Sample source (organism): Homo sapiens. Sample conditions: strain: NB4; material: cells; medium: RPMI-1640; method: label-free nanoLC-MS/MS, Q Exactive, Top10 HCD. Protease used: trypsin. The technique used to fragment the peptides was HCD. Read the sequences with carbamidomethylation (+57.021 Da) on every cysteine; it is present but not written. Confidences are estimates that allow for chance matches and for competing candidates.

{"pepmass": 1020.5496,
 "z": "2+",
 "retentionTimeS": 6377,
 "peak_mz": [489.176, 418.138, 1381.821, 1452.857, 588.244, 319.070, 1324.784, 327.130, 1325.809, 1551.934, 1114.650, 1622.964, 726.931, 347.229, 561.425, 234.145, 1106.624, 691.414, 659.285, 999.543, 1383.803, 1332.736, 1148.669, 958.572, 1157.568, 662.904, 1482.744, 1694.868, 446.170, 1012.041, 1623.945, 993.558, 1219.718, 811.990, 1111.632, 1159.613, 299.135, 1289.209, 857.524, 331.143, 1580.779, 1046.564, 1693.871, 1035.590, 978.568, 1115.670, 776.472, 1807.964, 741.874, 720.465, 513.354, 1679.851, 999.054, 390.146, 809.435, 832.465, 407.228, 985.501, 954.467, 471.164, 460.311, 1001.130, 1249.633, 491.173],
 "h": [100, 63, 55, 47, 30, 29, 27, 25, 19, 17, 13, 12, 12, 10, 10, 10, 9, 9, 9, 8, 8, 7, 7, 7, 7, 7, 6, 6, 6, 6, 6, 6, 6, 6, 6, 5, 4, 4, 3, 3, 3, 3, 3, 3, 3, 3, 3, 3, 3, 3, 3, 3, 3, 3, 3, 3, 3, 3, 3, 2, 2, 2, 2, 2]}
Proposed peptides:
- (+43.01)-DCVAVAGPLGVTHFLILSK	99%
Modified residues: carbamylation on the N-terminus | Molecular formula: C92H150N24O26S | Calculated monoisotopic mass: 2039.0874 Da | Stretches of unproven order: D1-C2, P8-V11, F14-L15, S18-K19
Annotated peaks: 489.176 = b4, 418.138 = b3, 1381.821 = y13, 1452.857 = y14, 588.244 = b5, 319.070 = b2, 1551.934 = y15, 1622.964 = y16, 726.931 = y14^2, 347.229 = y3, 234.145 = y2, 691.414 = y13^2, 659.285 = b6, 958.572 = y8, 662.904 = y12^2, 1694.868 = b16 iso1, 1012.041 = prec-NH3^2, 811.990 = y16^2, 857.524 = y7, 331.143 = CVA internal, 1580.779 = b15, 1693.871 = b16, 776.472 = y15^2, 720.465 = y6, 390.146 = a3, 471.164 = b4-H2O, 460.311 = y4